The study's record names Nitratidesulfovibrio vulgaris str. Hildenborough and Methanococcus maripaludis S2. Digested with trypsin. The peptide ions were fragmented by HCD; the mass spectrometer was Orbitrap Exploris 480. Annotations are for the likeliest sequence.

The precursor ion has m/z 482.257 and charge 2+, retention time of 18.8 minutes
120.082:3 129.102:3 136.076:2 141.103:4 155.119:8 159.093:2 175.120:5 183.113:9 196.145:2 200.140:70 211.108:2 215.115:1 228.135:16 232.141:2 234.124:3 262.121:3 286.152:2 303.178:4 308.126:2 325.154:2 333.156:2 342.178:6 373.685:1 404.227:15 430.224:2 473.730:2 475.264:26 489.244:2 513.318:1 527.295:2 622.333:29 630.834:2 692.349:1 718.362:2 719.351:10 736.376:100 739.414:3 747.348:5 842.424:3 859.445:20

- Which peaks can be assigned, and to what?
  175.120 -> y1 | 232.141 -> y2 | 303.178 -> y3 | 404.227 -> y4 | 475.264 -> y5 | 622.333 -> y6 | 736.376 -> y7 | 228.135 -> b2 | 342.178 -> b3 | 489.244 -> b4 | 215.115 -> y2-NH3 | 286.152 -> y3-NH3 | 718.362 -> y7-H2O | 719.351 -> y7-NH3 | 211.108 -> b2-NH3 | 325.154 -> b3-NH3 | 200.140 -> a2 | 234.124 -> internal NF-CO | 262.121 -> internal NF | 333.156 -> internal NFA | 120.082 -> imm(F)

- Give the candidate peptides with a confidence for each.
  * NINFATAGR (very high)

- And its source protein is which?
  Homocysteine biosynthesis enzyme sulfur-incorporation domain-containing protein (DVU_2938, Q727B7, Nitratidesulfovibrio vulgaris), residues 198 to 206.

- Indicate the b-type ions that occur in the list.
  b2, b3 and b4.

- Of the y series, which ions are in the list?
  y1, y2, y3, y4, y5, y6 and y7.